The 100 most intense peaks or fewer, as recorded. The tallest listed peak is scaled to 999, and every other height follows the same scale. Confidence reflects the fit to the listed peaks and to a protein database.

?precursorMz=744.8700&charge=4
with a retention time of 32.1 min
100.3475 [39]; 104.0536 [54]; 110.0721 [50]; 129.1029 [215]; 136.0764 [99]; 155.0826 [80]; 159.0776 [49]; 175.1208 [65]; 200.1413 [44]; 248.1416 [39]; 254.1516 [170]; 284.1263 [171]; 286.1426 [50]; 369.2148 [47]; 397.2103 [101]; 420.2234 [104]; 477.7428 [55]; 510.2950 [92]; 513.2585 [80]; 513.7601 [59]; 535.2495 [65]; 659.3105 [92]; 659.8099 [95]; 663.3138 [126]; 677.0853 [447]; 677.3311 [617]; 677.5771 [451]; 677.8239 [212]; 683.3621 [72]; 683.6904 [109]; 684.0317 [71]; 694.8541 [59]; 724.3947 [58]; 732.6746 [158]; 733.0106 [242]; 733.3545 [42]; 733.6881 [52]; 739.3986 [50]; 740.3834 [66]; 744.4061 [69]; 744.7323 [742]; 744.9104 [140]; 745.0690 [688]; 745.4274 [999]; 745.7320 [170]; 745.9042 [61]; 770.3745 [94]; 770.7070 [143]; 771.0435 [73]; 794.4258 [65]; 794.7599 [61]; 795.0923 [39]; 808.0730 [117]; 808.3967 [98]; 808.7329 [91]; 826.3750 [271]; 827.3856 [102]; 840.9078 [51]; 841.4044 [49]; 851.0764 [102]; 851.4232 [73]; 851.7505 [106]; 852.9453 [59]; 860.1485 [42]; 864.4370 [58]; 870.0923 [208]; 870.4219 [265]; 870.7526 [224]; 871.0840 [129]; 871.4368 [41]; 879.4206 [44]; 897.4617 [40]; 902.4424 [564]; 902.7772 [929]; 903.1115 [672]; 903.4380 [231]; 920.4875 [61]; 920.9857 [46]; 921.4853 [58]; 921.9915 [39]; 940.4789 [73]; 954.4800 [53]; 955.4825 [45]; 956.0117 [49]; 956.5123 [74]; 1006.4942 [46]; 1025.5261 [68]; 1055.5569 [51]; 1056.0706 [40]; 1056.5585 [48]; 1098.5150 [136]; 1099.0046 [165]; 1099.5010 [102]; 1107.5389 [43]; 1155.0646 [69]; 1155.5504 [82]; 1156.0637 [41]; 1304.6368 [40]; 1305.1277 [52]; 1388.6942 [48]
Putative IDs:
  ASLPGEILPAREFYDYEAKYQDSASR (prob. 0.99)
Mods: none | Calculated mass: 2975.4301 Da | Explained intensity: 58% | Cleavages seen: 15 of 25 | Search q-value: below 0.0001 | From protein: D-alanine--D-alanine ligase (ddl, A0A8S0VXI6) | Taxon: Acididesulfobacillus acetoxydans | Precursor neutral mass: 2975.451 Da
Peak annotations:
175.1208: y1 +R
420.2234: y4 +SAS
535.2495: y5 +D
663.3138: y6 +Q
826.3750: y7 +Y
954.4800: y8 +K
477.7428: y8++
1025.5261: y9 +A
513.2585: y9++
659.3105: y11++ +YE
1098.5150: y18++
732.6746: y18+++
1155.0646: y19++ +L
770.3745: y19+++
808.0730: y20+++ +I
851.0764: y21+++ +E
1304.6368: y22++ +G
870.0923: y22+++
902.4424: y23+++ +P
677.0853: y23++++
159.0776: b2 +AS
369.2148: b4 +LP
254.1516: b3-H2O
740.3834: precursor-H2O++++
284.1263: internal-PGE
397.2103: internal-LPGE
510.2950: internal-PGEIL
136.0764: imm. Y
513.7601: y9++ 13C
659.8099: y11++ 13C
677.3311: y23++++ 13C
677.5771: y23++++ 13C2
677.8239: y23++++ 13C3
733.0106: y18+++ 13C
770.7070: y19+++ 13C
771.0435: y19+++ 13C2
827.3856: y7 13C
870.4219: y22+++ 13C
870.7526: y22+++ 13C2
871.0840: y22+++ 13C3
902.7772: y23+++ 13C
903.1115: y23+++ 13C2
903.4380: y23+++ 13C3
955.4825: y8 13C
1305.1277: y22++ 13C

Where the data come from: The sample was sourced from Acididesulfobacillus acetoxydans. Experimental condition: strain: DSM 29876; material: cells; medium: anoxic basal medium with glycerol and yeast extract; time: mid-exponential phase; treatment: nitrate as electron acceptor (20 mM nitrate). Peptides were generated by digestion with trypsin. Setup: Orbitrap Exploris 480, HCD.